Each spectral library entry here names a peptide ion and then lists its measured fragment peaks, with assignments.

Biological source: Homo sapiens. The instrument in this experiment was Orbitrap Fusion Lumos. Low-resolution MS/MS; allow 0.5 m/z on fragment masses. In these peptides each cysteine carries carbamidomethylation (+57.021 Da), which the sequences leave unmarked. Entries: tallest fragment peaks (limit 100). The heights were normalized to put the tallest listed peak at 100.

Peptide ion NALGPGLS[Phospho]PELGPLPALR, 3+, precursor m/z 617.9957
-----
(120.14,21)
(129.18,15)
(136.04,12)
(141.20,10)
(155.03,18)
(158.00,33) [a2]
(167.06,10)
(169.09,17) [b2-17]
(173.12,15)
(175.10,17) [y1]
(183.19,24)
(186.08,42) [b2]
(199.13,18)
(201.15,10)
(211.06,15)
(227.11,19)
(228.34,17)
(229.18,11)
(233.13,10)
(240.14,12)
(244.14,19)
(245.20,9)
(268.19,16)
(281.22,13) [b3-18]
(282.15,11)
(299.17,37) [b3]
(304.23,10)
(327.22,10)
(333.87,23)
(337.20,16)
(340.24,10)
(342.25,12) [y3-17]
(356.28,13) [b4]
(357.37,14)
(358.30,10)
(362.26,16)
(367.25,10)
(385.27,13)
(388.09,10)
(392.25,15)
(394.32,14)
(397.07,10)
(408.22,10)
(419.18,9)
(422.28,14)
(439.24,13)
(450.33,10)
(456.27,100) [y4]
(457.35,20) [y4 isotope]
(464.32,14)
(466.29,11)
(472.16,11)
(477.09,10)
(489.17,10)
(490.37,25)
(491.32,10)
(492.27,11) [b6-18]
(493.33,10)
(501.26,12)
(503.30,11)
(504.38,14)
(505.27,15)
(507.18,9)
(512.89,24)
(520.30,31)
(545.31,10)
(546.34,14)
(554.45,13)
(563.31,10)
(566.39,15)
(568.43,21)
(569.44,22) [y5]
(572.32,15)
(582.31,17)
(589.29,13)
(590.35,20)
(599.30,21)
(600.22,33)
(601.28,15)
(606.34,11) [b7-17 or y11-18(2+)]
(609.43,16)
(620.30,18)
(623.38,14) [b7]
(666.46,76) [y6]
(667.48,29) [y6 isotope]
(692.32,15)
(700.08,31) [y14-98(2+) or y13(2+)]
(723.49,98) [y7]
(724.46,43) [y7 isotope]
(728.66,37) [y15-98(2+)]
(729.51,14)
(733.35,24)
(734.37,10)
(748.90,10) [y14(2+)]
(784.93,15)
(785.72,11)
(836.60,29) [y8]
(837.57,9) [y8 isotope]
(918.50,12) [b10-98]
(1016.43,12) [b10]
-----
Certainty: near certain, 99%

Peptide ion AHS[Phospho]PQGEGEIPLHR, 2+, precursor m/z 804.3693
-----
(112.14,19)
(120.02,7)
(129.14,16)
(136.02,11)
(152.09,10)
(173.11,16)
(175.13,13) [y1]
(181.08,7) [a2]
(192.03,7)
(201.11,13)
(209.13,48) [b2]
(215.16,9)
(233.17,18)
(248.13,8)
(260.13,10)
(268.08,7)
(278.16,57) [b3-98]
(295.15,7) [y2-17]
(296.07,8)
(302.21,8)
(312.27,8) [y2]
(366.27,8)
(376.16,17) [b3]
(377.10,8)
(425.50,7)
(434.72,11)
(472.24,7)
(474.54,8)
(483.33,11)
(492.44,46)
(495.20,7)
(498.24,7)
(512.21,17)
(513.25,8)
(522.34,41) [y4]
(523.31,10) [y4 isotope]
(524.50,10)
(533.91,23)
(540.66,7)
(542.76,12)
(555.28,18)
(559.50,17)
(560.40,7)
(568.45,29) [y10(2+)]
(569.30,10)
(570.22,7)
(577.31,10)
(591.69,10)
(598.32,6)
(608.26,10)
(617.05,30) [y11(2+)]
(617.84,8)
(624.05,8)
(625.33,7)
(626.39,10)
(633.56,7)
(635.40,12) [y5]
(636.42,7)
(638.38,7)
(642.48,7)
(651.60,26) [y12-98(2+)]
(658.16,7) [b6]
(667.52,7)
(684.55,11)
(700.51,8) [y12(2+)]
(705.97,7)
(711.45,7)
(720.05,11) [y13-98(2+)]
(724.95,9)
(734.26,9)
(738.18,9)
(746.73,19)
(755.65,100) [prec-98(2+)]
(764.53,12) [y6]
(765.31,8)
(781.58,9)
(787.18,9) [b7]
(821.54,18) [y7]
(822.49,7) [y7 isotope]
(851.36,13)
(868.44,6)
(875.43,7) [b9-98]
(950.57,7) [y8]
(966.35,8)
(967.36,8)
(1007.60,23) [y9]
(1008.66,11) [y9 isotope]
(1086.52,7) [b10]
(1118.58,10) [y10-17]
(1135.61,8) [y10]
(1136.62,7)
(1153.57,8)
(1154.50,9)
(1232.76,51) [y11]
(1233.69,42) [y11 isotope]
(1234.47,7)
(1251.49,9)
(1252.52,7)
(1301.81,14)
(1302.79,9)
-----
Certainty: near certain, 99%